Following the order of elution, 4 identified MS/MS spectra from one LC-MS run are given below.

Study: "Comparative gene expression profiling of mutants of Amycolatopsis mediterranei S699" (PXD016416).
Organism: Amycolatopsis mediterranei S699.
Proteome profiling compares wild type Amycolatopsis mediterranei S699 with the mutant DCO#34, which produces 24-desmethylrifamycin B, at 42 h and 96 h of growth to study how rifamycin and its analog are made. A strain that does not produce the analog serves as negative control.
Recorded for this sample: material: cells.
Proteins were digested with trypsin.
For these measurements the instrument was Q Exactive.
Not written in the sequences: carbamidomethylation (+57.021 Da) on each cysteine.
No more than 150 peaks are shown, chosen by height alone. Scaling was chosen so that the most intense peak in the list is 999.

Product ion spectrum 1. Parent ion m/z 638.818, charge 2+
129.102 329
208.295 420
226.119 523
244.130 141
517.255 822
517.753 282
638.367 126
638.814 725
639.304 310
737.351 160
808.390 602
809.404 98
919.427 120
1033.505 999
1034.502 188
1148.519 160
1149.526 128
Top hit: KDPQAYQEAAR (90%)
Marked peaks: 226.119: b2-H2O | 244.130: b2 | 517.255: y9(2+) | 517.753: y9(2+) iso1 | 638.814: precursor(2+) | 737.351: y6 | 808.390: y7 | 919.427: y8-NH3 | 1033.505: y9 | 1034.502: y9 iso1 | 1148.519: y10 | 1149.526: y10 iso1

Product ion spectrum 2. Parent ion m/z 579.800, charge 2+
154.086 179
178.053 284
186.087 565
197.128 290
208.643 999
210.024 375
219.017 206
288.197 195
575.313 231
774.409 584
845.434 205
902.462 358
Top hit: ANAGAAQASELR (90%)
Marked peaks: 186.087: b2 | 288.197: y2 | 575.313: y5 | 774.409: y7 | 845.434: y8 | 902.462: y9

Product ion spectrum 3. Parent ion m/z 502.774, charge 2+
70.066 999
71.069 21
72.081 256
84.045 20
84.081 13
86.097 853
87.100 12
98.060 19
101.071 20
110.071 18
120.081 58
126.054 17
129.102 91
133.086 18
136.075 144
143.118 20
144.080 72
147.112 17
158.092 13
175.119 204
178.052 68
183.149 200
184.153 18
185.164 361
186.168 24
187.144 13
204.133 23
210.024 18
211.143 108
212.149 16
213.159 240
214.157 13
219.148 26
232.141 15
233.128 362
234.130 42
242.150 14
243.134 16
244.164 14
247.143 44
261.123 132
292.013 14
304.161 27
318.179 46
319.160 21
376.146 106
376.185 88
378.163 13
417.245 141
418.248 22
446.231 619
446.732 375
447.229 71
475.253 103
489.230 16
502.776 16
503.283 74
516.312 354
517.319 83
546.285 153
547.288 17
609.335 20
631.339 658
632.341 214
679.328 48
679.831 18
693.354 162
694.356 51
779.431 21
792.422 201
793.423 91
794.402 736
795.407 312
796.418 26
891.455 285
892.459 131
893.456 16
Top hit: LPYDVLER (99%)
Marked peaks: 70.066: imm(P) | 71.069: imm(P) iso1 | 72.081: imm(V) | 84.045: imm(E-H2O) | 86.097: imm(L/I) | 87.100: imm(L/I) iso1 | 136.075: imm(Y) | 158.092: y1-NH3 | 175.119: y1 | 183.149: a2 | 184.153: a2 iso1 | 185.164: int. VL-CO | 186.168: int. VL-CO iso1 | 211.143: b2 | 212.149: b2 iso1 | 213.159: int. VL | 233.128: int. PY-CO | 234.130: int. PY-CO iso1 | 243.134: int. LE | 261.123: int. PY | 304.161: y2 | 376.146: int. PYD | 378.163: int. YDV | 417.245: y3 | 418.248: y3 iso1 | 446.231: y7(2+) | 446.732: y7(2+) iso1 | 489.230: b4 | 502.776: precursor(2+) | 516.312: y4 | 517.319: y4 iso1 | 631.339: y5 | 632.341: y5 iso1 | 794.402: y6 | 795.407: y6 iso1 | 891.455: y7 | 892.459: y7 iso1 | 893.456: y7 iso2

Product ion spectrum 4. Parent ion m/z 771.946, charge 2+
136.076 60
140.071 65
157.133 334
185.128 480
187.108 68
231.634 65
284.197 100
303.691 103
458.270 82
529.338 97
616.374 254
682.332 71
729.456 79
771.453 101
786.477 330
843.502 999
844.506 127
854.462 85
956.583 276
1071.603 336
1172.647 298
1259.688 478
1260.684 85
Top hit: ALVSTDLGGISAAVLR (99%)
Marked peaks: 157.133: a2 | 185.128: b2 | 187.108: int. VS | 284.197: b3 | 529.338: y5 | 616.374: y6 | 729.456: y7 | 786.477: y8 | 843.502: y9 | 844.506: y9 iso1 | 956.583: y10 | 1071.603: y11 | 1172.647: y12 | 1259.688: y13 | 1260.684: y13 iso1